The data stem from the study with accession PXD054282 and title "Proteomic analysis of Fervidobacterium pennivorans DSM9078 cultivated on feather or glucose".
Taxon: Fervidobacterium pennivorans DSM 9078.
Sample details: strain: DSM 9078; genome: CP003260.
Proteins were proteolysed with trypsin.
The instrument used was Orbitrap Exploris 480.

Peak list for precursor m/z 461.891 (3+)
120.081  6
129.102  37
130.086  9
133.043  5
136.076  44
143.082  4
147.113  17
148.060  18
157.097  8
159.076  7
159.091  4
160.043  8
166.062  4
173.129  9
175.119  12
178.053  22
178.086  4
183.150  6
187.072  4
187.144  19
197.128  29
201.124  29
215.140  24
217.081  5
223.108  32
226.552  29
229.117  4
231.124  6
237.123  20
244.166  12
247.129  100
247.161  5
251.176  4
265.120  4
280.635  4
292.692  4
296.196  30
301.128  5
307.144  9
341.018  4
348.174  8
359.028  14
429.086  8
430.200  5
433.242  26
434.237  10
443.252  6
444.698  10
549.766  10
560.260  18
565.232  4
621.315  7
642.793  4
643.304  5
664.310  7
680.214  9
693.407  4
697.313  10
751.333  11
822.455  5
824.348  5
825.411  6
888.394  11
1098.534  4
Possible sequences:
1) VGEPLHSVEEC(+57.02)K (confident)
Chemical formula: C58H94N16O21S
Calculated monoisotopic mass: 1382.6500 Da
Explained intensity: 18%
From protein: DNA-directed RNA polymerase subunit beta (rpoB, H9UF09)
Position in protein: 74-85
Protein's organism: Fervidobacterium pennivorans
Order not fixed by the main ion series: P4-L5
Marked peaks: {"a2": 129.102, "y1-NH3": 130.086, "immonium C(cam)": 133.043, "y1": 147.113, "b2": 157.097, "y2": 307.144, "y7++": 444.698, "y9++": 549.766, "y4": 565.232, "y11++": 642.793, "y5": 664.310, "y6": 751.333, "y7": 888.394, "y9": 1098.534}